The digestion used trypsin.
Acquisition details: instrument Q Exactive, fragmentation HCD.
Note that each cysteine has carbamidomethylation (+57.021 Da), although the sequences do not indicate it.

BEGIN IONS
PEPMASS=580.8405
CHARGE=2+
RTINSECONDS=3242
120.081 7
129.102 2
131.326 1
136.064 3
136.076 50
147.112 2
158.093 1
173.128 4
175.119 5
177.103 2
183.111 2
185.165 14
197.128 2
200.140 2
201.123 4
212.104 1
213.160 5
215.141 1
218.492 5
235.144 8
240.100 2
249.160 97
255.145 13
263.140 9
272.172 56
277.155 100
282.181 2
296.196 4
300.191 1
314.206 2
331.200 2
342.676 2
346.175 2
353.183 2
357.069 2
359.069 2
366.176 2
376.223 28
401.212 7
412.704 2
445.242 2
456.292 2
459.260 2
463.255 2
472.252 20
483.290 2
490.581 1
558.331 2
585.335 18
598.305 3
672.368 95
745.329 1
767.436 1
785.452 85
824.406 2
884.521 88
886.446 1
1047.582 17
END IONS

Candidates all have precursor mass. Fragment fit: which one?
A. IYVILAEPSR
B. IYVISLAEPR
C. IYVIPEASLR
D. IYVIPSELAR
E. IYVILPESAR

Pick B, IYVISLAEPR. Tally of matched b and y ions: 7 for A, 11 for B, 7 for C, 7 for D and 7 for E.

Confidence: firm
Fragment ions:
136.076: Y immonium
158.093: y1-NH3+
173.128: internal IS-CO
175.119: y1+
183.111: internal IS-H2O
185.165: internal VI-CO
201.123: internal IS
213.160: internal VI
235.144: internal YV-CO
249.160: a2+
255.145: y2-NH3+
263.140: internal YV
272.172: y2+
277.155: b2+
282.181: internal VIS-H2O
296.196: internal ISL-H2O
300.191: internal VIS
314.206: internal ISL
376.223: b3+
401.212: y3+
463.255: internal YVIS
472.252: y4+
558.331: b5-H2O+
585.335: y5+
672.368: y6+
767.436: y7-H2O+
785.452: y7+
884.521: y8+
1047.582: y9+